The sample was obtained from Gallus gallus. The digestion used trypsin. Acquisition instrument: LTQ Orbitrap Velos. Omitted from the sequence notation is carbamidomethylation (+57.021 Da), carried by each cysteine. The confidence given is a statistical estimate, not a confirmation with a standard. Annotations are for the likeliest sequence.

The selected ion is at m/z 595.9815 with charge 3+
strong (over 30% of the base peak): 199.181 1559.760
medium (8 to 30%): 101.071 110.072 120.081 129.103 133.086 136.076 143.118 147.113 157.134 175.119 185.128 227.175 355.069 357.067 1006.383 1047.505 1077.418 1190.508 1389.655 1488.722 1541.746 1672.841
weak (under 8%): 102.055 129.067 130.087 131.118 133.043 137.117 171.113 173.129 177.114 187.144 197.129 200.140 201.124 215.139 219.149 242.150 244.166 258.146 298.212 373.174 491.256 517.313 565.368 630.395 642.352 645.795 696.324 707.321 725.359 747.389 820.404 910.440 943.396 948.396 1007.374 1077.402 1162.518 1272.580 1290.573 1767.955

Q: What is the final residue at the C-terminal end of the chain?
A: R = arginine.

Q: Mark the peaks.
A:
175.119,y1 +R
910.440,y6
1047.505,y7 +H
1162.518,y8 +D
645.795,y9^2 +Q
1389.655,y10 +V
1488.722,y11 +V
1559.760,y12 +A
1672.841,y13 +I
227.175,b2 +II
298.212,b3 +A
1272.580,y9-H2O
1541.746,y12-H2O
199.181,a2
143.118,int AV-CO
157.134,int IA-CO
171.113,int AV
185.128,int IA
258.146,int KE
101.071,Imm-Q
102.055,Imm-E
110.072,Imm-H
136.076,Imm-Y

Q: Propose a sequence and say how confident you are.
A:
#1 IIAVVQDHYKEWER, secure

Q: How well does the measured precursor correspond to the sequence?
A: The calculated value is m/z 595.9809, and the resulting error is +1.0 ppm.